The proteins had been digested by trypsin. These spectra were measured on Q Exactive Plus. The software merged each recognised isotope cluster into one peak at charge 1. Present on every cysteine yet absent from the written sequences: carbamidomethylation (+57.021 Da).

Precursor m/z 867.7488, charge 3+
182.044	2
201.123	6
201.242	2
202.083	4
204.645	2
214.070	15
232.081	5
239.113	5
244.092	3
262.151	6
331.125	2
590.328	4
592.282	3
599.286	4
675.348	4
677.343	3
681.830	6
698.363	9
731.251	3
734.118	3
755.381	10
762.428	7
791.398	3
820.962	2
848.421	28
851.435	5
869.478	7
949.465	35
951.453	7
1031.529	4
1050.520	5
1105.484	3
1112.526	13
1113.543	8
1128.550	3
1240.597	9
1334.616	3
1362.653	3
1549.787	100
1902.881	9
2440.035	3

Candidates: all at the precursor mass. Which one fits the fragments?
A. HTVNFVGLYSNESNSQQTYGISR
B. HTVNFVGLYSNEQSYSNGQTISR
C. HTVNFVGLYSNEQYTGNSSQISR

It is C, HTVNFVGLYSNEQYTGNSSQISR. Ion matches (b and y): 7 for A, 8 for B and 12 for C.

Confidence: confident
Fragment annotation: b2 (239.113), y2 (262.151), int(SNE) (331.125), y5 (590.328), b5 (599.286), b6 (698.363), b7 (755.381), y7 (791.398), y8 (848.421), b8-NH3 (851.435), y9 (949.465), b9 (1031.529), b20-NH3 2+ (1105.484), y10 (1112.526), y11 (1240.597)